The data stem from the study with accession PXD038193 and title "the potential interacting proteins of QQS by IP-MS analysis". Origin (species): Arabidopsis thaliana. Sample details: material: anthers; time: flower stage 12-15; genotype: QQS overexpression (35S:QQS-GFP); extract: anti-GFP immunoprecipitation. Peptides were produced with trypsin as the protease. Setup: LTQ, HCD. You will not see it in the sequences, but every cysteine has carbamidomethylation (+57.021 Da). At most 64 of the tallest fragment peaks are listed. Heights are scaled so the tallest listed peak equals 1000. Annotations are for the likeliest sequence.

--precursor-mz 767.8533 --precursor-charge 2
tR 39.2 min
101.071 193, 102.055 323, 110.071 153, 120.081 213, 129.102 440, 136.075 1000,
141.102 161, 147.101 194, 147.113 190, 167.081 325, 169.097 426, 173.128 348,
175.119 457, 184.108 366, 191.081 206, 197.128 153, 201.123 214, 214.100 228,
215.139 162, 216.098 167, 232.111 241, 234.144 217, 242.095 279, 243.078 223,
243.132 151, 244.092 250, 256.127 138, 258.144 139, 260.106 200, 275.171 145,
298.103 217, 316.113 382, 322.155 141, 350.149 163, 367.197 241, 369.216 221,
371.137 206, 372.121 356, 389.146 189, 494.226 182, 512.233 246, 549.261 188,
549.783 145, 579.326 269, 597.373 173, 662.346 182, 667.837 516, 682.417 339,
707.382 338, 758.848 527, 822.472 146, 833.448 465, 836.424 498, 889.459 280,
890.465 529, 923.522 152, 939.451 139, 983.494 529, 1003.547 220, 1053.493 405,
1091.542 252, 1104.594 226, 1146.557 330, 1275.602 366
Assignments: y1 175.119 | y4 579.326 | y5 707.382 | y6 836.424 | y7 983.494 | y8 1146.557 | y9 1275.602 | b2 260.106 | b3 389.146 | b2-H2O 242.095 | b2-NH3 243.078 | b3-H2O 371.137 | b3-NH3 372.121 | a1 101.071 | a2 232.111 | prec-H2O²⁺ 758.848 | imm(E) 102.055 | imm(F) 120.081 | imm(Y) 136.075
Candidates:
1) QMEYFEQYQLR [high, 99%]
Error: -0.1 ppm
Explained intensity: 38%
Backbone bonds with an ion: 7 of 10
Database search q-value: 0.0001
Measured neutral mass: 1533.692 Da
Order not fixed by the main ion series: Q1-M2, Y8-L10
Probable co-eluting peptide: LSPAINNYLSEASR, charge 2, m/z 767.90; its peaks: b2 201.123 | b4 369.216 | y5 549.261 | y6 662.346 | y8 939.451 | y9 1053.493